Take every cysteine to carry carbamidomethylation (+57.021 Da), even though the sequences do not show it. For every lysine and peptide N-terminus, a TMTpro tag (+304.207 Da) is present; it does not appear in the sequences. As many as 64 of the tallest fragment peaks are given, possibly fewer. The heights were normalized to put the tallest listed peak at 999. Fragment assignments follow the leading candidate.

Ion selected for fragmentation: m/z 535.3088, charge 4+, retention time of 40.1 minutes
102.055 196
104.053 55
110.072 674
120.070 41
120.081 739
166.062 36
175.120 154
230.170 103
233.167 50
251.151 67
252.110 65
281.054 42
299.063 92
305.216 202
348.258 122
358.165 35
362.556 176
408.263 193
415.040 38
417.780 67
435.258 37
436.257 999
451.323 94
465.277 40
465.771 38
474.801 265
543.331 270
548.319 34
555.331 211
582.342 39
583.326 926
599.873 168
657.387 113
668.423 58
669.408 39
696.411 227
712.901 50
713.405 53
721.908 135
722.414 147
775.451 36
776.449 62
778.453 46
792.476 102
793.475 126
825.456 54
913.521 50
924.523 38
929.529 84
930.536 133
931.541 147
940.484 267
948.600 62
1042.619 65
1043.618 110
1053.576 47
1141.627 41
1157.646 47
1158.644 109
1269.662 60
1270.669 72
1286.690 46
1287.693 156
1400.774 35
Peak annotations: 175.120: y1 +R, 417.780: y4^2+ +LNK, 948.600: y5 +N, 474.801: y5^2+, 543.331: y6^2+ +H, 362.556: y6^3+, 599.873: y7^2+ +L, 657.387: y8^2+ +D, 721.908: y9^2+ +E, 778.453: y10^2+ +I, 436.257: b1 +M, 583.326: b2 +F, 696.411: b3 +I, 825.456: b4 +E, 940.484: b5 +D, 1053.576: b6 +L, 712.901: y9-18^2+, 408.263: a1, 555.331: a2, 713.405: precursor^3+, 251.151: LH internal, 252.110: HN internal, 358.165: IED internal, 102.055: imm(E), 104.053: imm(M), 110.072: imm(H), 120.081: imm(F), 305.216: tag ion, 722.414: y9^2+ 13C
Proposed sequence: MFIEDLHNLNKR (prob. 99%)
PTMs: only the fixed ones | Molecular formula: C83[13C]14H158N22[15N]4O25S | Calculated mass: 2137.1963 Da | Bonds covered: 9 of 11 | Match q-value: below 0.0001 | Taxon: Mus musculus | Neutral mass: 2137.206 Da

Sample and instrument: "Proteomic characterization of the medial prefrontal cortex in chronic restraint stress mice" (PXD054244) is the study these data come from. Sample organism: Mus musculus. The digest was prepared with trypsin. Recorded on Orbitrap Fusion Lumos.